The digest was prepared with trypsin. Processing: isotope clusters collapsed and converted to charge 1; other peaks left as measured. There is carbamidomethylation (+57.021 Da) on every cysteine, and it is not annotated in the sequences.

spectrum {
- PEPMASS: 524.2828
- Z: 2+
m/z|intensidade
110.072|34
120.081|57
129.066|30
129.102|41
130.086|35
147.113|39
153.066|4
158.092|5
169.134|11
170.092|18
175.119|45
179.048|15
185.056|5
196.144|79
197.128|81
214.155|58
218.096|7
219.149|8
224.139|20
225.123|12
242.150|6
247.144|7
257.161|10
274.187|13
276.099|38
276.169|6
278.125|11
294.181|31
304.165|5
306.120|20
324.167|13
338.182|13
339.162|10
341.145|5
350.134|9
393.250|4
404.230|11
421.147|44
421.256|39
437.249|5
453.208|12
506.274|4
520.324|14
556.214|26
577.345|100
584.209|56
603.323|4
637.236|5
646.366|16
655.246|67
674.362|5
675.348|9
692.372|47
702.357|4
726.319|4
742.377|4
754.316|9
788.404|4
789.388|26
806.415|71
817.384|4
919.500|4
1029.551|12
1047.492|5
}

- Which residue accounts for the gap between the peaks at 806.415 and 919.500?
  The difference is 113.085, which corresponds to leucine or isoleucine (L/I), residue mass 113.084.

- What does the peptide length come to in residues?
  Its length is 9 residues.

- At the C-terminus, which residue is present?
  R, arginine.

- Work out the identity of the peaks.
  - y1 +R, 175.12
- y2 +V, 274.19
- y3 +F, 421.26
- y4 +V, 520.32
- y5 +G, 577.35
- y6 +N(deam), 692.37
- y7 +N, 806.42
- y8 +I, 919.50
- b2 +QI, 242.15
- y1-NH3, 158.09
- y2-NH3, 257.16
- y3-NH3, 404.23
- y6-NH3, 675.35
- y7-NH3, 789.39
- b2-H2O, 224.14
- b2-NH3, 225.12
- b3-H2O, 338.18
- b4-H2O, 453.21
- a2, 214.16
- internal VF-CO, 219.15
- internal VF, 247.14
- internal GVF, 304.17
- imm. F, 120.08

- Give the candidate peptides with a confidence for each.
  1. QINN(deam)GVFVR (firm)

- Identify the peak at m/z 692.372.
  The peak at m/z 692.372 is y6: the last 6 residues (NGVFVR), charge 1+.

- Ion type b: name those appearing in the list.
  b2.